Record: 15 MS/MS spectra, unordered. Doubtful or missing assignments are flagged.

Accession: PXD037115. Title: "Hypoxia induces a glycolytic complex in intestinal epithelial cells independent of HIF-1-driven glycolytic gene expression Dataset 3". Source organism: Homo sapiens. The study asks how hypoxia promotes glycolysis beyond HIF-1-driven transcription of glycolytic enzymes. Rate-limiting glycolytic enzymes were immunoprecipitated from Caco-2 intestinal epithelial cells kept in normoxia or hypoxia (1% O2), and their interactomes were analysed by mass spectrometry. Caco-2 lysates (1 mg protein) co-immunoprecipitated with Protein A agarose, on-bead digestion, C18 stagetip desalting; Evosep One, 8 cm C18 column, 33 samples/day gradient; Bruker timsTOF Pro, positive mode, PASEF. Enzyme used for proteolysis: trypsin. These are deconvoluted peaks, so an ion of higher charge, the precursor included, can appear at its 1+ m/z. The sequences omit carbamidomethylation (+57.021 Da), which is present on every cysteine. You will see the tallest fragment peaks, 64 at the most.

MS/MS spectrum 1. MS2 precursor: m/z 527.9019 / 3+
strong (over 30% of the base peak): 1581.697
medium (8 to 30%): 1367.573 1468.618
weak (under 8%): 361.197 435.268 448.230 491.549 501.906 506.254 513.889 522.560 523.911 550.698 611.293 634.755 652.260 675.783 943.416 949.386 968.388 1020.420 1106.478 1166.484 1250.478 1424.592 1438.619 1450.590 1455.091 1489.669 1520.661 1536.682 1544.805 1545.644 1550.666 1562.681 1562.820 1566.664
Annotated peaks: 361.197 y2 +WR; 448.230 y3 +S; 611.293 y4 +Y; 634.755 y10++; 1367.573 y11 +V; 1468.618 y12 +T; 652.260 b6; 1250.478 y10-H2O; 1581.697 precursor
Candidates, best first: {"LTVNADVGYYSWR with a calcium ion in place of two protons (+37.947 Da) (unlocalised)": "fairly high, 90%"}

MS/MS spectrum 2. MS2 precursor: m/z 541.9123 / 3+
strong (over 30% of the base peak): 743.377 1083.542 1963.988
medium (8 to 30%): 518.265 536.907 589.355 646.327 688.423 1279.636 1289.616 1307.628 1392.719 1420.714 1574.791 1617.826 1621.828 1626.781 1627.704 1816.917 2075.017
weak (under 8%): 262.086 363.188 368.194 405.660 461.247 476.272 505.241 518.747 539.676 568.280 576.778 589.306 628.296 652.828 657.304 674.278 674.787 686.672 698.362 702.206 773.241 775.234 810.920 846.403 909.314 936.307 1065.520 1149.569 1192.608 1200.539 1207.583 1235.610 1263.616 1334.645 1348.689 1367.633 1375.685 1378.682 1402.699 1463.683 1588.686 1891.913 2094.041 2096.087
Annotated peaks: 363.188 y3 +SEK; 476.272 y4 +L; 589.355 y5 +L; 688.423 y6 +V; 1334.645 y11; 1463.683 y12 +E; 702.206 b5; 773.241 b6 +A; 936.307 b7 +Y; 262.086 a2
Candidates, best first: {"CEFQDAYVLLSEK + a sodium ion in place of a proton (+21.982 Da) (site open)": "low, 40%"}

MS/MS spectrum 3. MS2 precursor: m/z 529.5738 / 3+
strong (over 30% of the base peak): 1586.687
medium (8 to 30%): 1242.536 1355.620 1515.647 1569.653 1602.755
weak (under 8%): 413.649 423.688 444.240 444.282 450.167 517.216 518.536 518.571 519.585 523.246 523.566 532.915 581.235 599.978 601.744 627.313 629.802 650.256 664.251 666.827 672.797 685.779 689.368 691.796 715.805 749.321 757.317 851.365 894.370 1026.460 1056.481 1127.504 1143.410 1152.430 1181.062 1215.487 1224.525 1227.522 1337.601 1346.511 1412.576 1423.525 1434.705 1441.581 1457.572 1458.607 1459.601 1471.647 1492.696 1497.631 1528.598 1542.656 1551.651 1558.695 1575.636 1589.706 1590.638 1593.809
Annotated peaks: 444.282 y4; 689.368 y6 +NM; 1026.460 y9 +AVE(+37.96); 1127.504 y10 +T; 1242.536 y11 +D; 1355.620 y12 +L; 1515.647 y13 +C; 1143.410 b10; 1224.525 y11-H2O; 1337.601 y12-H2O; 1497.631 y13-H2O; 749.321 y13-H2O++; 523.566 precursor-H2O+++; 1586.687 precursor
Candidates, best first: {"ACLDTAVENMPSLK and a potassium ion in place of a proton (+37.956 Da), position not fixed by the fragments": "fairly high, 90%"}

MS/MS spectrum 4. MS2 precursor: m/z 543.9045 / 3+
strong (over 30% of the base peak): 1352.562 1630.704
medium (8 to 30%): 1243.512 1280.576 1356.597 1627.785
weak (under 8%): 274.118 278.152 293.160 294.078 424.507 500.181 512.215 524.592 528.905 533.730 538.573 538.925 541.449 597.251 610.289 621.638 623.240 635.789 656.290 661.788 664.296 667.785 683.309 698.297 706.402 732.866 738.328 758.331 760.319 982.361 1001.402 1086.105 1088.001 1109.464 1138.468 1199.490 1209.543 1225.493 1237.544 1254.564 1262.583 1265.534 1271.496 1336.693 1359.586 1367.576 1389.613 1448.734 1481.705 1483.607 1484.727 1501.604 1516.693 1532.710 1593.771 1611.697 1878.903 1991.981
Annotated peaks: -
Candidates, best first: none found

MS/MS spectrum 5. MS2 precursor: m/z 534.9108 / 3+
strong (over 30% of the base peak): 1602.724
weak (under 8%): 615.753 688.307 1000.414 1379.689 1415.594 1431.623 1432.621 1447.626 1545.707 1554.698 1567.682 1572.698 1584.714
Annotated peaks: 688.307 y11++; 1432.621 y12 +G; 1545.707 y13 +L; 1415.594 y12-NH3; 1602.724 precursor
Candidates, best first: {"GLGWVQFSSEEGLR, carrying a calcium ion in place of two protons (+37.947 Da) at an undetermined site": "low, 40%"}

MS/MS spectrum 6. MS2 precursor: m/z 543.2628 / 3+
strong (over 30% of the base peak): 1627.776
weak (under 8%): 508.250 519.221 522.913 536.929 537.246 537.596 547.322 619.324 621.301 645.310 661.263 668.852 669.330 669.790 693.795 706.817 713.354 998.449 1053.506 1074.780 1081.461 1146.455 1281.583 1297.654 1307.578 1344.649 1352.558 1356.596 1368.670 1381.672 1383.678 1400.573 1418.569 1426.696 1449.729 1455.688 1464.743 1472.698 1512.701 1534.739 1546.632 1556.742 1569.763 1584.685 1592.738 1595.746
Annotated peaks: 547.322 y5; 1297.654 y12; 1368.670 y13 +A; 713.354 y14++ +G; 1556.742 y15 +M; 1081.461 b11; 1281.583 b13 +LS; 537.596 precursor-NH3+++; 1627.776 precursor
Candidates, best first: {"AMGAAQVVVTDLSATR with a calcium ion in place of two protons (+37.947 Da); the site is not settled": "low, 40%"}

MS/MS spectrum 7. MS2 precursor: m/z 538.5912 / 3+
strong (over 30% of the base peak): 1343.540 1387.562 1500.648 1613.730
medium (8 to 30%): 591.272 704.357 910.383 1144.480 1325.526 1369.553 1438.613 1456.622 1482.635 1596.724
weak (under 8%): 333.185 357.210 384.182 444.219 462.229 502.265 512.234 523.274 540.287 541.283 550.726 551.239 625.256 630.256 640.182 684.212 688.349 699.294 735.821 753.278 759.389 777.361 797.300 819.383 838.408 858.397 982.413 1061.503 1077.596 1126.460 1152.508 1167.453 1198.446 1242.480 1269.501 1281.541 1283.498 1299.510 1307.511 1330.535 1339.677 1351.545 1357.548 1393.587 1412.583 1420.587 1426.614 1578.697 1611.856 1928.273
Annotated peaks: 333.185 y3 +TGR; 462.229 y4 +E; 591.272 y5 +E; 704.357 y6 +L; 819.383 y7 +D; 630.256 y11++; 1330.535 y12 +A; 1387.562 y13 +G; 1500.648 y14 +L; 910.383 b9; 1152.508 b11 +LE; 1281.541 b12 +E; 444.219 y4-H2O; 1242.480 y11-NH3; 1369.553 y13-H2O; 1482.635 y14-H2O; 777.361 b8-H2O; 1613.730 precursor
Candidates, best first: {"ILGADTSVDLEETGR with a potassium ion in place of a proton (+37.956 Da) (unlocalised)": "fairly high, 90%"}

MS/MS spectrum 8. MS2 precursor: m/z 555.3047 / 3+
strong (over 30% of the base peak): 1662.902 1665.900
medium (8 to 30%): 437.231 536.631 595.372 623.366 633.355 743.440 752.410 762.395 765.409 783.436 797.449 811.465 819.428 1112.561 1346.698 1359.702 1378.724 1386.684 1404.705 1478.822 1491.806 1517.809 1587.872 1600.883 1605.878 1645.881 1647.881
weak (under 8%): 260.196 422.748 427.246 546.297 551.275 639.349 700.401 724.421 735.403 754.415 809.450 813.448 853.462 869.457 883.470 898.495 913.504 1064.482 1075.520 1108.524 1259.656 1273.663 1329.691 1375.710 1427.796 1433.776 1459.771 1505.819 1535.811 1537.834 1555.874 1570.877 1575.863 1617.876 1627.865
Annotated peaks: -
Candidates, best first: unknown

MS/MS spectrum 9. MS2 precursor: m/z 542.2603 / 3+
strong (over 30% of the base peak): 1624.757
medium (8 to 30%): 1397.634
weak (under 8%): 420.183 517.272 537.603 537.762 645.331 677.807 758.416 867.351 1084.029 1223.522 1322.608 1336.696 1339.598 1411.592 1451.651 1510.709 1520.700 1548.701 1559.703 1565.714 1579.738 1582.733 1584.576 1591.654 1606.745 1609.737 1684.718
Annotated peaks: 517.272 y4; 645.331 y5 +Q; 758.416 y6 +L; 1397.634 y12; 1510.709 y13 +L; 867.351 b8; 1223.522 b11 +LQD; 1624.757 precursor
Candidates, best first: {"NLGSINTELQDVQR + a calcium ion in place of two protons (+37.947 Da) (site open)": "low, 40%"}

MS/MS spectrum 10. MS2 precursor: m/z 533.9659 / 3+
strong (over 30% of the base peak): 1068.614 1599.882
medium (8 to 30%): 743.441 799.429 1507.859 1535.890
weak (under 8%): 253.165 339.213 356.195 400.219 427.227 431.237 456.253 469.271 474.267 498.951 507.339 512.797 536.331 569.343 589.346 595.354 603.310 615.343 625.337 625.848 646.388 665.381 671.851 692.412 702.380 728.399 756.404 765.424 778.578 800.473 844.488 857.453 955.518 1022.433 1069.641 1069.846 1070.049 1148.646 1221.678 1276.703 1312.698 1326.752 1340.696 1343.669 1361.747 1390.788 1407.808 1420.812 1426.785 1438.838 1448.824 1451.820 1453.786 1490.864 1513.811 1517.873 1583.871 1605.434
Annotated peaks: -
Candidates, best first: no reliable match

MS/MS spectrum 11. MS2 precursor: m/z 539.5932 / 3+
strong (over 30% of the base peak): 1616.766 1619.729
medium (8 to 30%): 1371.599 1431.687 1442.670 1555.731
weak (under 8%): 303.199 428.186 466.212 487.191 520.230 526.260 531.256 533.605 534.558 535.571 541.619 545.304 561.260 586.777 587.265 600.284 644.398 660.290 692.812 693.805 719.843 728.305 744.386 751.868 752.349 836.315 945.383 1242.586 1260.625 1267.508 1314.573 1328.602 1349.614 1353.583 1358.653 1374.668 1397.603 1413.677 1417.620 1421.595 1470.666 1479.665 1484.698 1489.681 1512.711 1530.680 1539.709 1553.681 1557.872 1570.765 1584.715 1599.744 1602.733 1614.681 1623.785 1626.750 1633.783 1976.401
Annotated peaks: 303.199 y3 +GVK; 644.398 y6 +IID; 1431.687 y12; 751.868 y13++ +A; 836.315 b7; 487.191 b8++ +H; 600.284 b10++ +II; 1314.573 b11 +D; 1371.599 b12 +G; 1470.666 b13 +V; 586.777 y10-H2O++; 587.265 y10-NH3++; 1413.677 y12-H2O; 1484.698 y13-H2O; 1353.583 b12-H2O; 1442.670 a13; 1616.766 precursor
Candidates, best first: {"NALQQENHIIDGVK plus a calcium ion in place of two protons (+37.947 Da), site not determined": "fairly high, 90%"}

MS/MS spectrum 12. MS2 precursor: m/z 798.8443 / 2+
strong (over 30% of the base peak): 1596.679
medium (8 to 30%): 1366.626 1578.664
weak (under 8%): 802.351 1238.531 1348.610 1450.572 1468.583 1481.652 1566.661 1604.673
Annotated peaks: 1481.652 y14; 1450.572 b14; 1596.679 precursor
Candidates, best first: {"DDPSQSANVLGEAQK and a calcium ion in place of two protons (+37.947 Da), position not fixed by the fragments": "low, 40%"}

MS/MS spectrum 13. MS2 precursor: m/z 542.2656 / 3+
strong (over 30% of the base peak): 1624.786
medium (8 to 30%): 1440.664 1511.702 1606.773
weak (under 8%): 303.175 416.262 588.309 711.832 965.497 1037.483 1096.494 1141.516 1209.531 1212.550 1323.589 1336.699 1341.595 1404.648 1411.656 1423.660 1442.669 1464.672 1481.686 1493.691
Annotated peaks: 303.175 y3 +AGR; 416.262 y4 +L; 588.309 y6 +GD; 1141.516 y11; 1212.550 y12 +A; 1341.595 y13 +E; 1440.664 y14 +V; 1511.702 y15 +A; 1037.483 b10; 1209.531 b12 +GD; 1323.589 y13-H2O; 711.832 y14-H2O++; 1493.691 y15-H2O; 1624.786 precursor
Candidates, best first: {"LAVEALSSLDGDLAGR plus a calcium ion in place of two protons (+37.947 Da), site not determined": "fairly high, 90%"}

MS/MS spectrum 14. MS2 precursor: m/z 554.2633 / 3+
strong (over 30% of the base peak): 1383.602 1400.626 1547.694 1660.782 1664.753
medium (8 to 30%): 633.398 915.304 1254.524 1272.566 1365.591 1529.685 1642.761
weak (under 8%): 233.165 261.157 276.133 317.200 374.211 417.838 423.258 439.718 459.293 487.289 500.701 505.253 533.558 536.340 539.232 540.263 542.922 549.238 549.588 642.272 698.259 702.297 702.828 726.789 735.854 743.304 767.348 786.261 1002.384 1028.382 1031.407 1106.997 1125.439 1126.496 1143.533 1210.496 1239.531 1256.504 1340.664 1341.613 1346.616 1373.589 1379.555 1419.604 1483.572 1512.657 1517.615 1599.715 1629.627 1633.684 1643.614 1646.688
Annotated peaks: 423.258 y3 +YLK; 536.340 y4 +L; 633.398 y5 +P; 317.200 y5++; 1143.533 y9; 1272.566 y10 +E; 1400.626 y11 +Q; 1547.694 y12 +F; 261.157 b2 +LF; 786.261 b6; 915.304 b7 +E; 1028.382 b8 +I; 1125.439 b9 +P; 1126.496 y9-NH3; 1529.685 y12-H2O; 233.165 a2; 1660.782 precursor; 276.133 internal FQ; 487.289 internal IPLY
Candidates, best first: {"LFQEDDEIPLYLK with a calcium ion in place of two protons (+37.947 Da) (unlocalised)": "fairly high, 90%"}

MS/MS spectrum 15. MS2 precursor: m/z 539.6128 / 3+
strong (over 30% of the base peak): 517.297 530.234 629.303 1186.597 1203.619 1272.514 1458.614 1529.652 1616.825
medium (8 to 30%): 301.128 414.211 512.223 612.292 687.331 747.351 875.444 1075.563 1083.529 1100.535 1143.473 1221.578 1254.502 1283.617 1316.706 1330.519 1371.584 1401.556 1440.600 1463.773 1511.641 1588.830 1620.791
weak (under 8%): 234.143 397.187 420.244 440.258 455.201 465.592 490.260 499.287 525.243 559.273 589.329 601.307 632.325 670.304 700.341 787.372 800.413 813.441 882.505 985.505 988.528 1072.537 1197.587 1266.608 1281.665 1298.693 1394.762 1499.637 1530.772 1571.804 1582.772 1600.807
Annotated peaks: -
Candidates, best first: no reliable match